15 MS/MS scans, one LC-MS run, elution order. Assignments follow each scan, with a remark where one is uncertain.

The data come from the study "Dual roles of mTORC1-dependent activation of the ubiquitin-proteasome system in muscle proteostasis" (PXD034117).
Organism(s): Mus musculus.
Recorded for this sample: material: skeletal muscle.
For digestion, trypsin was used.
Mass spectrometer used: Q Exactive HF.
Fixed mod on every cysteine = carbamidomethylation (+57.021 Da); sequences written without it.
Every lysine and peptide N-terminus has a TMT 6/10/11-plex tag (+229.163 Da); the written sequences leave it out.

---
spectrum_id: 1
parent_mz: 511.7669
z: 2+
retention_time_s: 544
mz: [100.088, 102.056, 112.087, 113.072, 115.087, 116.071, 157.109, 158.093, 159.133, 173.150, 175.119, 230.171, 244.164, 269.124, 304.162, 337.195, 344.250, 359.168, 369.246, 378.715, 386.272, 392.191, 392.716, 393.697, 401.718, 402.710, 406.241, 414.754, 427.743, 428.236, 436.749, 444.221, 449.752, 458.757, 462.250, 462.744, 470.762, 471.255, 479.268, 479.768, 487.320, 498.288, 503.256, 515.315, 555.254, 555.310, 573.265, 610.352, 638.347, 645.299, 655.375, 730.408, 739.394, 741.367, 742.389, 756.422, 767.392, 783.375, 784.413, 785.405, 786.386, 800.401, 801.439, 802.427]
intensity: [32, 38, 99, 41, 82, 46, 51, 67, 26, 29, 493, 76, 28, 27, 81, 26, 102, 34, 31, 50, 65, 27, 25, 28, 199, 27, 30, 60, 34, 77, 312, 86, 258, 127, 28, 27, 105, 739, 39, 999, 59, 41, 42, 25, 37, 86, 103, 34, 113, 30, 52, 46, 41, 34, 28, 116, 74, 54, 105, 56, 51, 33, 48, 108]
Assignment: unassigned

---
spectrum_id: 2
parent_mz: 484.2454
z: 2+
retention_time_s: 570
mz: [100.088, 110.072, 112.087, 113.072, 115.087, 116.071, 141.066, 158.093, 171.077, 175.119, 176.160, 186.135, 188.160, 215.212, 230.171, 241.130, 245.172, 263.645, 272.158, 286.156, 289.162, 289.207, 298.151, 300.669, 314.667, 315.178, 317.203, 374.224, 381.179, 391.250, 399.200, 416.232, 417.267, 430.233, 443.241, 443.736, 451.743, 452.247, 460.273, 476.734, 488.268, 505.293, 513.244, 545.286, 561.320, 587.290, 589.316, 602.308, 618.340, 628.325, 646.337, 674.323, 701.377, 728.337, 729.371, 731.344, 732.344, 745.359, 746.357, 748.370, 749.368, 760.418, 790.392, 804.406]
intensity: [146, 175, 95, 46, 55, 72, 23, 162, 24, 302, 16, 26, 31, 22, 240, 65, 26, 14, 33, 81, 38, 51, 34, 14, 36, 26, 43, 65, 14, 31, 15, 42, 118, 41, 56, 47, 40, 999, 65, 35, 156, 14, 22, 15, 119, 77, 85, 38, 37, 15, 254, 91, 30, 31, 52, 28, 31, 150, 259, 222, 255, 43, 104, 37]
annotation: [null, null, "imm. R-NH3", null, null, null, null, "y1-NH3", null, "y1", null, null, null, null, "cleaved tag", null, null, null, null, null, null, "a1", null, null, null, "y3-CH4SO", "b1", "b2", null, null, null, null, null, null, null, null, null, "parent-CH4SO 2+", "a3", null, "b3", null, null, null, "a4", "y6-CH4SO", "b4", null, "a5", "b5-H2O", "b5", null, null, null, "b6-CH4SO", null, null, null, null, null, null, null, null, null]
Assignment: SGNTGM(+15.99)R 85%; alternatively something else 15%
Calculated monoisotopic mass: 966.4756 Da | Error: +0.7 ppm | Source protein: Myeloid leukemia factor 1 (Mlf1, Q9QWV4)

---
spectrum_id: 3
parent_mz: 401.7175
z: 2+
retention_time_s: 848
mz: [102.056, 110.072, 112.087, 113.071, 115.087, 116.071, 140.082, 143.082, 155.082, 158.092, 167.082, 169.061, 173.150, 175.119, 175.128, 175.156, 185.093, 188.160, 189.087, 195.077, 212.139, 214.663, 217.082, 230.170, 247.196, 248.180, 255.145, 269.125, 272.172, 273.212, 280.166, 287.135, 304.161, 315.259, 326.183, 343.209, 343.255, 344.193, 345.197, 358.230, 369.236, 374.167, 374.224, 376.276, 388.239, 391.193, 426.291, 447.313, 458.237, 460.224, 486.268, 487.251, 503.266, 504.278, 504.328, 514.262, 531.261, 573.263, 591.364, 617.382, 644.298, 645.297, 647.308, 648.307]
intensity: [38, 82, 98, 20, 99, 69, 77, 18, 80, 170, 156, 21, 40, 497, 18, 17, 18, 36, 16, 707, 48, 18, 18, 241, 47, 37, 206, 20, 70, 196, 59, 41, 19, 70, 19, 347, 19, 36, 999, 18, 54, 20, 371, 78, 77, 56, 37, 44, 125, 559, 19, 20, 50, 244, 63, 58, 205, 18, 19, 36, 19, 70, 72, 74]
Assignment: unidentified

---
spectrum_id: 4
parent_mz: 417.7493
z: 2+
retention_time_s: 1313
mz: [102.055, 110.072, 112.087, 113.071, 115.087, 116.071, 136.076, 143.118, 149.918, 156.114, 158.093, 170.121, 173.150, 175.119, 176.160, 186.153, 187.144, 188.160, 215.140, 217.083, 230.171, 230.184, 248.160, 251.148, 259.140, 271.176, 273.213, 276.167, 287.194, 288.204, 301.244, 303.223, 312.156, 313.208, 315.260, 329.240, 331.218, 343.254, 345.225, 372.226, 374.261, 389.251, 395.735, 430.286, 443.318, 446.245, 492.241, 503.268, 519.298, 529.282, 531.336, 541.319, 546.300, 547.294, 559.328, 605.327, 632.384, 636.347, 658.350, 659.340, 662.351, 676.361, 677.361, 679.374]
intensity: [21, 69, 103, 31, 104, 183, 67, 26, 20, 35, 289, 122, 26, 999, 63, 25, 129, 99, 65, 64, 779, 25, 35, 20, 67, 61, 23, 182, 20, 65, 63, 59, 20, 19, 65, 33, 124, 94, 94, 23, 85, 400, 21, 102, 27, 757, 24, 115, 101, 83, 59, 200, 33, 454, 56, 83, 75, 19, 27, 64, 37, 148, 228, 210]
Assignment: not identified

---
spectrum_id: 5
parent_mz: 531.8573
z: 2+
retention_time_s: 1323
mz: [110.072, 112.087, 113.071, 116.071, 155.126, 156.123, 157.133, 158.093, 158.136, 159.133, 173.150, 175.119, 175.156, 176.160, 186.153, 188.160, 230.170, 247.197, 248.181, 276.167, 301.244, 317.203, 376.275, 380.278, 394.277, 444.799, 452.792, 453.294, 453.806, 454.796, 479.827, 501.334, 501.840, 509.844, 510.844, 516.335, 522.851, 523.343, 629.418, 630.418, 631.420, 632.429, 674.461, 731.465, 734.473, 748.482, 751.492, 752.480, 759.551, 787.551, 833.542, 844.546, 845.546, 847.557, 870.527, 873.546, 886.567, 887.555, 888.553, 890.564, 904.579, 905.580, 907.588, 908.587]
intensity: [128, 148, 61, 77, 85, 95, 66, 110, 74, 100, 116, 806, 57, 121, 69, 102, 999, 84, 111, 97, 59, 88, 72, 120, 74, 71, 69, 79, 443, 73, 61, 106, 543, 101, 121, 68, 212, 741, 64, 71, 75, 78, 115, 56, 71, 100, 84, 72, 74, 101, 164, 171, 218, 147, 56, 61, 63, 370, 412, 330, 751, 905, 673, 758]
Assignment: not identified

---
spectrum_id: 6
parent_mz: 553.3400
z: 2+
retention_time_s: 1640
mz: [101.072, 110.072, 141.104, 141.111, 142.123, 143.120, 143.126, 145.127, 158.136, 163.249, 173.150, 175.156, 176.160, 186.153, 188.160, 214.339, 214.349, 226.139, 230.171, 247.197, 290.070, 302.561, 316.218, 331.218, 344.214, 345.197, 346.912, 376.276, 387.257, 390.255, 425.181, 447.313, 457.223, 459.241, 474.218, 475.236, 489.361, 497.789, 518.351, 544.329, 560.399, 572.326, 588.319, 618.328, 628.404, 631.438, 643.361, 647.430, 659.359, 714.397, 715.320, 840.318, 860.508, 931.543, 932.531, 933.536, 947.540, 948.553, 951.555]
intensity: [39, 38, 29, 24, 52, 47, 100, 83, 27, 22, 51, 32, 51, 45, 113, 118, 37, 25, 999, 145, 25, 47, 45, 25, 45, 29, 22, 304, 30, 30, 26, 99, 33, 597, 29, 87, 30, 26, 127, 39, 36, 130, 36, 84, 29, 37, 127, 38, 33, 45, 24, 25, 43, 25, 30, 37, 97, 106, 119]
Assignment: unidentified

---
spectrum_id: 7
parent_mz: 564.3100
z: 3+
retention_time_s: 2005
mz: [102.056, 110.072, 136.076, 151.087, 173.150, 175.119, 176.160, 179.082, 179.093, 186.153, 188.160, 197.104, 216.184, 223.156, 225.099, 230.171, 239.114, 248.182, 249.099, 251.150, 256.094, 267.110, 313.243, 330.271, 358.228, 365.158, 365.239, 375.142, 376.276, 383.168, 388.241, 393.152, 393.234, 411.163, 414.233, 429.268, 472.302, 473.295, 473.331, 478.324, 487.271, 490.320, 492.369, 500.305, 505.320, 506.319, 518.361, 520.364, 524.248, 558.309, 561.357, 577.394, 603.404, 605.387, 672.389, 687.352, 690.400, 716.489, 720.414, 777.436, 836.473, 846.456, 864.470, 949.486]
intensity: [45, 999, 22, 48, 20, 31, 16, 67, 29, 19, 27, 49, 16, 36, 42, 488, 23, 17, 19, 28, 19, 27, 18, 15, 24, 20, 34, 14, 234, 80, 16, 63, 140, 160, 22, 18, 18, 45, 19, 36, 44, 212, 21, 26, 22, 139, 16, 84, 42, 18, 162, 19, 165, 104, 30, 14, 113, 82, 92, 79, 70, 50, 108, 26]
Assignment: none found

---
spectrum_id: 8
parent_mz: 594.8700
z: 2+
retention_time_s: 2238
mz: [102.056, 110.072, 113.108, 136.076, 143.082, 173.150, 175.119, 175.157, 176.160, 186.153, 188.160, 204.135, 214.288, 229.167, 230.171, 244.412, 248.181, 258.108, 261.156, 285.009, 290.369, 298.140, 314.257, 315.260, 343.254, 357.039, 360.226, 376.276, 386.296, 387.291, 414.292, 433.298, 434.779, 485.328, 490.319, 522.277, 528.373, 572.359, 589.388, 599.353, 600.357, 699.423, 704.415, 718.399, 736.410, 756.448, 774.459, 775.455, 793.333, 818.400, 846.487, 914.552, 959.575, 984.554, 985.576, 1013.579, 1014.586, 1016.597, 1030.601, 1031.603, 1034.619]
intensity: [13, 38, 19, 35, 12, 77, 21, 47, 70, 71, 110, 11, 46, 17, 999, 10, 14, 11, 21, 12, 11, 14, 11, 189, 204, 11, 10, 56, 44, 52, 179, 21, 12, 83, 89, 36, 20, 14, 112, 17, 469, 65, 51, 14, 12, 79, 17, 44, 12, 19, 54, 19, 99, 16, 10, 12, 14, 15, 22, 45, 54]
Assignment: unknown

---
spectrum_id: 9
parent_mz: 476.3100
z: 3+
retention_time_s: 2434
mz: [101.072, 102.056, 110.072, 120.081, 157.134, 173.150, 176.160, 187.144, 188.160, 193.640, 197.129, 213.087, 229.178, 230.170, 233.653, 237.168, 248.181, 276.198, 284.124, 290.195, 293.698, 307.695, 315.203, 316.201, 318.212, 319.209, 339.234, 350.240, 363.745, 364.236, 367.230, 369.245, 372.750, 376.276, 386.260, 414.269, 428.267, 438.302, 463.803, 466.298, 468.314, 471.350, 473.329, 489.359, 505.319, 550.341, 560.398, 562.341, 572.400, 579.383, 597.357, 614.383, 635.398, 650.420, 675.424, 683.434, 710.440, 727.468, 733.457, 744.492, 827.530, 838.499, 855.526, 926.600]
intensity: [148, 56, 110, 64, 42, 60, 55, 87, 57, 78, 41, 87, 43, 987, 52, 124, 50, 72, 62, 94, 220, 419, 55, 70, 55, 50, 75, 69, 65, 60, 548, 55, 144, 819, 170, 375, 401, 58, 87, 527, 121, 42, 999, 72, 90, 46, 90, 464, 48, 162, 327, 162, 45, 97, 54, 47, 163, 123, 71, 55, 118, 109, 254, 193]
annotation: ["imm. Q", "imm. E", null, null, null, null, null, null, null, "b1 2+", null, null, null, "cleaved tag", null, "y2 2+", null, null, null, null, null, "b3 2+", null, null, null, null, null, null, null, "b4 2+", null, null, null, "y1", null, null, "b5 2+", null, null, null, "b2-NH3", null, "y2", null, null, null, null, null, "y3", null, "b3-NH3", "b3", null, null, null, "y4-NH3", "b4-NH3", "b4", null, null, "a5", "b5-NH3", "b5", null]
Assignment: RVEIQVPK 85%; alternatively something else 15%
Calculated monoisotopic mass: 1425.9073 Da | Error: +0.6 ppm
Likely also present: HVLATLGEK/3 at m/z 475.97, with b2 466.298, y2 505.319, y3 562.341, b3 579.383, b4 650.420, y4 675.424

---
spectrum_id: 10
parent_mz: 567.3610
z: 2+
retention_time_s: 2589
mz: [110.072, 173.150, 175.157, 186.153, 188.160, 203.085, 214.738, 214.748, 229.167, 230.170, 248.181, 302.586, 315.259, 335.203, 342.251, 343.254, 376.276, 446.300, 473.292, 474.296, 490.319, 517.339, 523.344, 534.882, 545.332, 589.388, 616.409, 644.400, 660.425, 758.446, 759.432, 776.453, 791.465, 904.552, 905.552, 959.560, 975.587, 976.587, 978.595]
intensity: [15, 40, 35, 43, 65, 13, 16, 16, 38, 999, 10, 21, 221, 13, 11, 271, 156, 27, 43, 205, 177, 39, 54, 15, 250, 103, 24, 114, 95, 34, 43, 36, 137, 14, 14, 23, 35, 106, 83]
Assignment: no peptide assigned

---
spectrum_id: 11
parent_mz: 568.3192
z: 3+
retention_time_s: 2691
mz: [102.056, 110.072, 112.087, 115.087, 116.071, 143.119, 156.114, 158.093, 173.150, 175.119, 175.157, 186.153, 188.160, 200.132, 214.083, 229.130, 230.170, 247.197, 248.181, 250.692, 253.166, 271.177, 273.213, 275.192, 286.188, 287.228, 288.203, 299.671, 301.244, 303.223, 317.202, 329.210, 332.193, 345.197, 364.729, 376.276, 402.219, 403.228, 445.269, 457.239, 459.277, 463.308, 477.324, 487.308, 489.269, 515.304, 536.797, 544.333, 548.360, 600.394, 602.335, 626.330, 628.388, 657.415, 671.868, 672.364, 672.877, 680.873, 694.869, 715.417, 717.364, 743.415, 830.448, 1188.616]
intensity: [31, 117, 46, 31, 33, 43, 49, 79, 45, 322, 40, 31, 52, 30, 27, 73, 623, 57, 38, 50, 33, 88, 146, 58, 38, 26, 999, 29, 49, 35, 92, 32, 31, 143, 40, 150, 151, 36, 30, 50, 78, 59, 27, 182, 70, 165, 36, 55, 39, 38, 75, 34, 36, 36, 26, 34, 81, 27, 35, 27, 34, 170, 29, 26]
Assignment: unassigned

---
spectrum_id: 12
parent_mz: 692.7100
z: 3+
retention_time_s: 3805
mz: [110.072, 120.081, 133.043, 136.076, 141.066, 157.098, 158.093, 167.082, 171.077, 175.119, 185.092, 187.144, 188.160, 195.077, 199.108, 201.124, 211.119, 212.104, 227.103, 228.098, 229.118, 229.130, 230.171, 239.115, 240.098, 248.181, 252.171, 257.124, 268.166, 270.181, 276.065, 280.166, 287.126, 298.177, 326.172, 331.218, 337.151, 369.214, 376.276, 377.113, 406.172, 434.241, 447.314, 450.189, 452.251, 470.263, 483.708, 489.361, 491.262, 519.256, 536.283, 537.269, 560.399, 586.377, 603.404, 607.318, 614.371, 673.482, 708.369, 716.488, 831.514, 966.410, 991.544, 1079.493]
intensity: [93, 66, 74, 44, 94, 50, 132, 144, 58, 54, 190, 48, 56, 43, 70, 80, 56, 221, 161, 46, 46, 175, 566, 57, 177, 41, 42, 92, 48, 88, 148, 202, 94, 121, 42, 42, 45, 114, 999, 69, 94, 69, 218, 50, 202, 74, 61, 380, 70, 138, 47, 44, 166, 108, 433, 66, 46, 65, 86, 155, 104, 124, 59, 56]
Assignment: unknown

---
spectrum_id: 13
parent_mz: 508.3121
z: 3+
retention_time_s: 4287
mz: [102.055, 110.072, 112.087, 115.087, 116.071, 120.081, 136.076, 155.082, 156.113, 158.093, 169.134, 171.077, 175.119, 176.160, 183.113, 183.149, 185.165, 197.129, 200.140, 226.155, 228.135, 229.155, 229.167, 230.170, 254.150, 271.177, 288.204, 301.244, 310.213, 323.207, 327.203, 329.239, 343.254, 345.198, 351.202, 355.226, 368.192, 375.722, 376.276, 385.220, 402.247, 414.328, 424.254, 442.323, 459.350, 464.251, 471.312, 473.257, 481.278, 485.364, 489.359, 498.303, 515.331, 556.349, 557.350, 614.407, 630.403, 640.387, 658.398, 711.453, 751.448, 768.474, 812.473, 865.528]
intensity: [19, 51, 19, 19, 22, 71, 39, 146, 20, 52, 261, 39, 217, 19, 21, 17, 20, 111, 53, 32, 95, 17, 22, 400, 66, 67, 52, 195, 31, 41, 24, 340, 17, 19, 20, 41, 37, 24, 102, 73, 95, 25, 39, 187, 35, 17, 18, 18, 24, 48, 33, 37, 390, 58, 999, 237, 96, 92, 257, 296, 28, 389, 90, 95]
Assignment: no peptide assigned

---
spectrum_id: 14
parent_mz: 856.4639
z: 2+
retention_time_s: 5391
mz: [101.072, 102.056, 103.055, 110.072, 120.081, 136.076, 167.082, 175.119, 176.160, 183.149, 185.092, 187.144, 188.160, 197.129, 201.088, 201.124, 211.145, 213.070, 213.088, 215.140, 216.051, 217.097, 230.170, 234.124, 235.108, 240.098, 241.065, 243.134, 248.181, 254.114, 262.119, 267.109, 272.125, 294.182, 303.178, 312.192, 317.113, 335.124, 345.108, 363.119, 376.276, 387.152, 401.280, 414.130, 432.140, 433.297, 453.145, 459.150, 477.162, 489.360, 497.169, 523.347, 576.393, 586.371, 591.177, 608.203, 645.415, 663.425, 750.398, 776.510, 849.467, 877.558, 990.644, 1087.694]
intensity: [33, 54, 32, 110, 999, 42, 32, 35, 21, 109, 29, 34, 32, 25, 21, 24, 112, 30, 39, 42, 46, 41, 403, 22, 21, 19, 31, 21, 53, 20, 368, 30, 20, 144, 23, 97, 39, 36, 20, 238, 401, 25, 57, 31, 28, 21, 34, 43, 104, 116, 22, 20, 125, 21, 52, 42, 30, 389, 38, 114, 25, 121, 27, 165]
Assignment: no reliable match

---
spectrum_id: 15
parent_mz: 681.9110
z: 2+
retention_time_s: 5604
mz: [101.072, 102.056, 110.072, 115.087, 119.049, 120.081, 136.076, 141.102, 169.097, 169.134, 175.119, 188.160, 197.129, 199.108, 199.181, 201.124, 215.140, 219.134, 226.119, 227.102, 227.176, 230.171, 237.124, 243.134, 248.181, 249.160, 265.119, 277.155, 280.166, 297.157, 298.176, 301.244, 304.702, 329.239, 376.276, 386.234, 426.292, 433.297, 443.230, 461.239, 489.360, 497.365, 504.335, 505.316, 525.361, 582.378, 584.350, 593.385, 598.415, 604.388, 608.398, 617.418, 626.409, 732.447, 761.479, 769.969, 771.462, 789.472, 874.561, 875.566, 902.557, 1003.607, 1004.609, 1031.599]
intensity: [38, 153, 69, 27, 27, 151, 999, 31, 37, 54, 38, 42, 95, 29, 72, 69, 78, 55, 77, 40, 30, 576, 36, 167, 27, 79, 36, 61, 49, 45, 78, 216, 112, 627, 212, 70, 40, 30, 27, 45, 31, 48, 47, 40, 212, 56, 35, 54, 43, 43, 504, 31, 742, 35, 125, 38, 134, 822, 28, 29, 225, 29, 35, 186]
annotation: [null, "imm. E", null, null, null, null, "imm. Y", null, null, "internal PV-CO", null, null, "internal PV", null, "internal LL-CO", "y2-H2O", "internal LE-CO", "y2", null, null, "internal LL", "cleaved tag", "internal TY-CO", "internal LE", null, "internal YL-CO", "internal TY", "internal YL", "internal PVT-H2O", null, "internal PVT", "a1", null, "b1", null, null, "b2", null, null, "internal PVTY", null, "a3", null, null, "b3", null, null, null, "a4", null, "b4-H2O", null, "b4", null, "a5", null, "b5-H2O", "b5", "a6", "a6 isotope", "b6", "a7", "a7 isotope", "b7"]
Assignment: VPVTYLELLS 95%
Calculated monoisotopic mass: 1361.8009 Da | Error: +4.8 ppm | Source protein: Endophilin-B2 (Sh3glb2, Q8R3V5)